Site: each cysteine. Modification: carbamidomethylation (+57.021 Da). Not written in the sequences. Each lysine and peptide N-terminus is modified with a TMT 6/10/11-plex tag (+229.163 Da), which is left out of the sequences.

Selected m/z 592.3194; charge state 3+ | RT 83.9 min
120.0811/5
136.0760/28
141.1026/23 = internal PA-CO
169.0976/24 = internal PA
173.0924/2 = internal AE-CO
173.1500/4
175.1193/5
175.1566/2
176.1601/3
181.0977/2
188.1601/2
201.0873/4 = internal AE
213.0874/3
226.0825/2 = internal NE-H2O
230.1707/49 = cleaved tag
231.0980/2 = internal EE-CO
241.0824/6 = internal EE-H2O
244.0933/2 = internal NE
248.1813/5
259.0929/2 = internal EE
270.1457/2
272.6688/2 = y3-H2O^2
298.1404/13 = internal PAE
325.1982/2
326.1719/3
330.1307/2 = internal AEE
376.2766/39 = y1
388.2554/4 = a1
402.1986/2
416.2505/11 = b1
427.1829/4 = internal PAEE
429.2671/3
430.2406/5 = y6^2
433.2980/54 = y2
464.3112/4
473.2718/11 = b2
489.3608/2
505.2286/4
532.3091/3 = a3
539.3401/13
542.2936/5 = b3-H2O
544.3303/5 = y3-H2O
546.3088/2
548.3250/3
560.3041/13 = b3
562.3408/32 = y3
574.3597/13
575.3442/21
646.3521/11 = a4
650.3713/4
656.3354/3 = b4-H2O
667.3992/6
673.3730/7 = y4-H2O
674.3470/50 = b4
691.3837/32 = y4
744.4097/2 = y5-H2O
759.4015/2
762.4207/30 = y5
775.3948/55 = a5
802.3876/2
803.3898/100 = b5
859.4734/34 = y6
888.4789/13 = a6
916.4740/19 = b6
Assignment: WGSNELPAEEGK - near certain
PTMs: only the fixed ones | Explained intensity: 82% | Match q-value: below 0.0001 | Taxon: Mus musculus | Precursor neutral mass: 1773.936 Da | Residues the ladder does not order: none

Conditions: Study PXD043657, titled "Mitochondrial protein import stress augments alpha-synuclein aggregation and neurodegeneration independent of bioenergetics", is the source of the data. The material is from Mus musculus. Recorded for this sample: material: spinal cord, Triton X-100 insoluble fraction; extract: 0.5% Triton X-100 insoluble fraction. Peptides were generated by digestion with trypsin. MS used: Orbitrap Fusion Lumos.